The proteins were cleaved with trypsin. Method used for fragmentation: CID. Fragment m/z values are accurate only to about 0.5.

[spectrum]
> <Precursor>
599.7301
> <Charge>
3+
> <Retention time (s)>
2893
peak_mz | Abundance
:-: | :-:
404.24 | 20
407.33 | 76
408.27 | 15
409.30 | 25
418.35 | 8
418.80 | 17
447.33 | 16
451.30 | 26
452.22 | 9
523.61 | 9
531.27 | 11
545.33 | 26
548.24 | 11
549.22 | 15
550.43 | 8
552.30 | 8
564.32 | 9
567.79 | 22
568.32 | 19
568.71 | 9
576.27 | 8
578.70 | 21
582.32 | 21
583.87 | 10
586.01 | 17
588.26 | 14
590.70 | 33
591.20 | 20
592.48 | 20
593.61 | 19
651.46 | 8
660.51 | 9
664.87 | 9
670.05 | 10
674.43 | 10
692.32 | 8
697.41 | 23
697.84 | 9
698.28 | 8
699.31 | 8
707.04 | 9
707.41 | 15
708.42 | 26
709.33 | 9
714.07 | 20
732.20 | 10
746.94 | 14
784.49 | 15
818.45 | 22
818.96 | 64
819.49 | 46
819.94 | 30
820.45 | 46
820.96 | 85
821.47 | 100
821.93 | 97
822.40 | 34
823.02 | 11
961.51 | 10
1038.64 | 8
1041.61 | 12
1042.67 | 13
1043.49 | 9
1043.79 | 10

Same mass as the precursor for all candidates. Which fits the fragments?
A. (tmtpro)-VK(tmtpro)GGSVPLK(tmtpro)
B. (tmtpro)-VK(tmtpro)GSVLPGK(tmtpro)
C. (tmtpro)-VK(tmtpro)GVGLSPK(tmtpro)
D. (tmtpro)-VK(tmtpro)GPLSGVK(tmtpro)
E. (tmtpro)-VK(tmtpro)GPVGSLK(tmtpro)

Candidate E.

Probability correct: 99%
Assignments:
* 451.30 = y1
* 564.32 = y2
* 651.46 = y3
* 708.42 = y4
* 961.51 = y7
* 697.41 = y8^2+
* 418.80 = b2^2+
* 447.33 = b3^2+
* 545.33 = b5^2+
* 819.49 = b2-17
* 404.24 = b1 or y5^2+
* 452.22 = y1 iso1
* 709.33 = y4 iso1